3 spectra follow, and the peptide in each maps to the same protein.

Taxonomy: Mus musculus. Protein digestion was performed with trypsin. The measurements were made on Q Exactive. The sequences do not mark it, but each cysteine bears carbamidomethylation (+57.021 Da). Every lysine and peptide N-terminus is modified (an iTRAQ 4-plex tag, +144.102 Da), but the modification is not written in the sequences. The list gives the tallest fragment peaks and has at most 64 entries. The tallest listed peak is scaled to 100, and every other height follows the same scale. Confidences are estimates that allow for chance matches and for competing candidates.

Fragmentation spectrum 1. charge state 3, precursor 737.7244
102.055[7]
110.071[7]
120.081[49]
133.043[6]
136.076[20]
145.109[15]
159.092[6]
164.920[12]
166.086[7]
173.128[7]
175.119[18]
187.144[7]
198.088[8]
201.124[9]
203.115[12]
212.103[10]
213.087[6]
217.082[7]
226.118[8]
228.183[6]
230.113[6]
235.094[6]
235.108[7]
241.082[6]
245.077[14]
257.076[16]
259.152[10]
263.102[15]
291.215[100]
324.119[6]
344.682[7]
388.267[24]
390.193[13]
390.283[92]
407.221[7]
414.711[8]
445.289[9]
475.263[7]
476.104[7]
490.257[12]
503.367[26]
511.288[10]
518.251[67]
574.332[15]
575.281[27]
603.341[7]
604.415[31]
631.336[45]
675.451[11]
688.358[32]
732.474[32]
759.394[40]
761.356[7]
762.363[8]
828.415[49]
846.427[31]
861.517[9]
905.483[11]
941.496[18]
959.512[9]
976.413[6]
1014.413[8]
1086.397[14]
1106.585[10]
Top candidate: NMQIGASLFDEEGATIVK (confident, 99%)
What each peak is: 291.22 (y1), 390.28 (y2), 518.25 (b3), 828.42 (b7-H2O), 120.08 (imm(F)), 631.34 (b4), 759.39 (b6), 732.47 (y6), 688.36 (b5), 846.43 (b7), 604.42 (y4), 503.37 (y3), 941.50 (b8-H2O), 145.11 (tag ion), 263.10 (FD internal), 245.08 (DE internal), 390.19 (b2), 490.26 (a3), 675.45 (y5), 259.15 (b1), 1106.59 (b9), 212.10 (GAT-H2O internal), 959.51 (b8), 861.52 (y7), 201.12 (SL internal), 102.06 (imm(E)), 235.11 (FD-CO internal), 173.13 (SL-CO internal), 217.08 (DE-CO internal), 603.34 (a4), 230.11 (GAT internal)

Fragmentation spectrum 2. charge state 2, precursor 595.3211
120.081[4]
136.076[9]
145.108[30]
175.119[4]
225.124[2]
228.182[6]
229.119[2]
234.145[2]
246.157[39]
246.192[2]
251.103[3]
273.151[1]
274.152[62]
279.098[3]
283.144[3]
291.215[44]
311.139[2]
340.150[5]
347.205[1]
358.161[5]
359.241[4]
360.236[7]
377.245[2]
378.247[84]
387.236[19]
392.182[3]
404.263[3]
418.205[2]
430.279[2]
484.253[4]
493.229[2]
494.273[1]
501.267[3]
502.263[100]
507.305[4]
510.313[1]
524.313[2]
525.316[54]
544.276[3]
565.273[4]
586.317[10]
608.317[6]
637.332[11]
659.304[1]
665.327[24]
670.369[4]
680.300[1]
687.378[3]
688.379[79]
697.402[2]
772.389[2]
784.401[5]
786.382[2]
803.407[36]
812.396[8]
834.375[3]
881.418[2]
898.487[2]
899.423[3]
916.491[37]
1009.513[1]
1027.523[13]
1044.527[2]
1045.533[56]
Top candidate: ELDYFSK (confident, 99%)
What each peak is: 502.26 (b3), 378.25 (y2), 688.38 (y4), 274.15 (b1), 525.32 (y3), 291.22 (y1), 246.16 (a1), 916.49 (y6), 803.41 (y5), 145.11 (tag ion), 665.33 (b4), 387.24 (b2), 637.33 (a4), 586.32 (parent-H2O++), 136.08 (imm(Y)), 812.40 (b5), 360.24 (y2-H2O), 784.40 (a5), 359.24 (a2), 120.08 (imm(F)), 484.25 (b3-H2O), 670.37 (y4-H2O), 507.31 (y3-H2O), 251.10 (DY-CO internal), 392.18 (LDY internal), 283.14 (YF-CO internal), 279.10 (DY internal), 899.42 (b6), 881.42 (b6-H2O), 786.38 (y5-NH3), 898.49 (y6-H2O), 229.12 (LD internal), 311.14 (YF internal)

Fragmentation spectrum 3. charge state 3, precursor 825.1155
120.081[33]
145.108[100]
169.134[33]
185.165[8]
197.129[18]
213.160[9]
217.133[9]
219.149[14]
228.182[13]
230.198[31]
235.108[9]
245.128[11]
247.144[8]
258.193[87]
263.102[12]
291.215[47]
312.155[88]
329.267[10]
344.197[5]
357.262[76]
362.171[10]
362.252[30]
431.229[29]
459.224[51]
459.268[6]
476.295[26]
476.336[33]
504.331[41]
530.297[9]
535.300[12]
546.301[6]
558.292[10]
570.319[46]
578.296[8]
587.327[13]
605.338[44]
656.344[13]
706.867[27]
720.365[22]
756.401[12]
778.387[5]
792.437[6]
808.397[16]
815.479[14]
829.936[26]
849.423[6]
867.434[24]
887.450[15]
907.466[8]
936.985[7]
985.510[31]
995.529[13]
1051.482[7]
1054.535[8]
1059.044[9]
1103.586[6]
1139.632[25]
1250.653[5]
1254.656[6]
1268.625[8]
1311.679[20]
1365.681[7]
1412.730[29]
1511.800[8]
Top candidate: IVFPVDFVTGDKFDENAK (confident, 99%)
What each peak is: 145.11 (tag ion), 312.16 (PVD internal), 258.19 (b1), 357.26 (b2), 459.22 (FPVD internal), 291.22 (y1), 570.32 (y7++), 605.34 (y4), 504.33 (b3), 169.13 (PV-CO internal), 120.08 (imm(F)), 476.34 (a3), 230.20 (a1), 985.51 (y15++), 362.25 (y2), 1412.73 (y10), 706.87 (y10++), 829.94 (y12++), 476.30 (y3), 1139.63 (y7), 867.43 (y6), 720.37 (y5), 1311.68 (y9), 197.13 (PV internal), 887.45 (y13++), 815.48 (b6), 219.15 (VF-CO internal), 587.33 (y4-H2O), 656.34 (y9++), 756.40 (y11++), 535.30 (DKF internal), 263.10 (DF internal), 245.13 (FP internal), 329.27 (a2), 558.29 (PVDFV internal), 362.17 (VDF internal), 217.13 (FP-CO internal), 235.11 (DF-CO internal), 1059.04 (y16++), 247.14 (VF internal), 1511.80 (y11), 936.99 (y14++), 1254.66 (y8), 459.27 (y3-NH3), 849.42 (y6-H2O), 546.30 (TGDK internal), 344.20 (VFP internal)

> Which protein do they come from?
Phosphoglycerate kinase 2 (Pgk2, P09041).

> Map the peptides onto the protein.
ELDYFSK (193-199), NMQIGASLFDEEGATIVK (250-267), IVFPVDFVTGDKFDENAK (280-297).

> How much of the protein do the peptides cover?
Together they cover 43 out of 417 residues (10%).